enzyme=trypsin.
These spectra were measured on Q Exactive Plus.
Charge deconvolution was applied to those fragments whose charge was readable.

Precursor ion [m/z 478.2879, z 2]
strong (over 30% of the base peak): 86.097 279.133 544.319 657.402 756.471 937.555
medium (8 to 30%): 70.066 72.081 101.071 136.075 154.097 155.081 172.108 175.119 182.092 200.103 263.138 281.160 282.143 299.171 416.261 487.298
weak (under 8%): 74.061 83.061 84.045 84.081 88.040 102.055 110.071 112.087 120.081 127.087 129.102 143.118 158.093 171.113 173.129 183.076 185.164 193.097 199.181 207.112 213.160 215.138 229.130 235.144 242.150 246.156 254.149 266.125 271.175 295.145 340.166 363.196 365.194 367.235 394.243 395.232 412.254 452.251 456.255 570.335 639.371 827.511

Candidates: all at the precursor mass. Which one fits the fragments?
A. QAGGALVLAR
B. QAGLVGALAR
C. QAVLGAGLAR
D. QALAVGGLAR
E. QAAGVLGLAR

The answer is C, QAVLGAGLAR. The b and y ions that match come to 5 for A, 6 for B, 11 for C, 6 for D and 6 for E.

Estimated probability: 99%
Peak annotations:
72.081 immonium V
84.045 immonium Q-NH3
86.097 immonium L/I
101.071 a1
112.087 immonium R-NH3
143.118 internal AV-CO
158.093 y1-NH3
171.113 internal AV
172.108 a2
175.119 y1
182.092 b2-H2O
183.076 b2-NH3
185.164 internal VL-CO
200.103 b2
213.160 internal VL
229.130 y2-NH3
242.150 internal LGA
246.156 y2
271.175 a3
281.160 b3-H2O
282.143 b3-NH3
299.171 b3
394.243 b4-H2O
395.232 b4-NH3
412.254 b4
416.261 y4
452.251 b5-NH3
487.298 y5
544.319 y6
657.402 y7
756.471 y8
827.511 y9